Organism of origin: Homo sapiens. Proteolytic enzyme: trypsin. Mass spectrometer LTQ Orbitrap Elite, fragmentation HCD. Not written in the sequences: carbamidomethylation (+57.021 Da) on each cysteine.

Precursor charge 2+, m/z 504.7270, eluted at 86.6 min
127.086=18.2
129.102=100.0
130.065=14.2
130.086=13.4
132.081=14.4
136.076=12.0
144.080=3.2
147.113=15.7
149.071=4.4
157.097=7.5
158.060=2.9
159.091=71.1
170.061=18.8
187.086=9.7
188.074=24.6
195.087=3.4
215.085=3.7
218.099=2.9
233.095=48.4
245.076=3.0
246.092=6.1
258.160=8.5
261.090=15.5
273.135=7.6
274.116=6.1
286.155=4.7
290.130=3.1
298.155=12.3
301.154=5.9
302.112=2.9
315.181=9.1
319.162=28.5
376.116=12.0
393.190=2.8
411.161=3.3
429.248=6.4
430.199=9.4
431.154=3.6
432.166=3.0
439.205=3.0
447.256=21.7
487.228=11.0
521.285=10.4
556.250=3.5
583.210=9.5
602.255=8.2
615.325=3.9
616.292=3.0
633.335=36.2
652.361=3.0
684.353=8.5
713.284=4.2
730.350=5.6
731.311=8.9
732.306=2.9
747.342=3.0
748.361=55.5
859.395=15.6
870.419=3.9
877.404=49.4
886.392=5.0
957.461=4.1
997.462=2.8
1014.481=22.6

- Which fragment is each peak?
  147.113 y1, 319.162 y3, 447.256 y4, 633.335 y5, 748.361 y6, 877.404 y7, 439.205 y7(2+), 261.090 b2, 376.116 b3, 129.102 y1-H2O, 130.086 y1-NH3, 429.248 y4-H2O, 615.325 y5-H2O, 730.350 y6-H2O, 859.395 y7-H2O, 430.199 y7-H2O(2+), 233.095 a2, 245.076 int ED, 274.116 int DW-CO, 302.112 int DW, 315.181 int WK, 431.154 int EDW, 487.228 int DWKG, 159.091 immonium W

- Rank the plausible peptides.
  {"MEDWKGDK": "99%"}

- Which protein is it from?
  Fibrinogen beta chain (FGB, P02675), residues 344 to 351.

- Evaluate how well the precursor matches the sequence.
  Error in ppm: +1.2 (calculated m/z 504.7264).

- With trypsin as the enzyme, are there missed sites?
  missed=1; after K5.

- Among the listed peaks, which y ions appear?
  y1, y3, y4, y5, y6 and y7.